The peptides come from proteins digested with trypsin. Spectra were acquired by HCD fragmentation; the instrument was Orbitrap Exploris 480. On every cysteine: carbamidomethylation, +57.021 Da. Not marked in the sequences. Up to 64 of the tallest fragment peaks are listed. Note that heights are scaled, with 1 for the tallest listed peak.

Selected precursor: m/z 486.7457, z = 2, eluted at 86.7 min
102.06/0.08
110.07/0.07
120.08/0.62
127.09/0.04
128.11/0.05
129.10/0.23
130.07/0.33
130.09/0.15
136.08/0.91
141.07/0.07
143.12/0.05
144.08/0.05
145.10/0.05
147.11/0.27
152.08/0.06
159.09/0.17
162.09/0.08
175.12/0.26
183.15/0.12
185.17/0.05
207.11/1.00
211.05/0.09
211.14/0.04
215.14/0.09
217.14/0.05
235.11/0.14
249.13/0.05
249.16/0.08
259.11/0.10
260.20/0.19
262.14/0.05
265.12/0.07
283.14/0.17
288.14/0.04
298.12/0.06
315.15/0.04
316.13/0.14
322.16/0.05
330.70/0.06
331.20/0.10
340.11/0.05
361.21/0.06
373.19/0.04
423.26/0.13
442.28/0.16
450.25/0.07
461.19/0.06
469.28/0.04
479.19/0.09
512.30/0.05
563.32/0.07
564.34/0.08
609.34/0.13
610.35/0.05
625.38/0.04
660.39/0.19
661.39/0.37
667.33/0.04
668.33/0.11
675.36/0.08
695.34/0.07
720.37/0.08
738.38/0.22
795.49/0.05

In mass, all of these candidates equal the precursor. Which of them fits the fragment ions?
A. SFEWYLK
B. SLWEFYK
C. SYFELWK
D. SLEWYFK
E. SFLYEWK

Answer: A

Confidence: confident
Peak labels: 102.06 (imm(E)) | 120.08 (imm(F)) | 129.10 (y1-H2O) | 130.09 (y1-NH3) | 136.08 (imm(Y)) | 147.11 (y1) | 159.09 (imm(W)) | 207.11 (a2) | 235.11 (b2) | 260.20 (y2) | 288.14 (int EW-CO) | 298.12 (int EW-H2O) | 316.13 (int EW) | 423.26 (y3) | 479.19 (int EWY) | 609.34 (y4) | 720.37 (y5-H2O) | 738.38 (y5)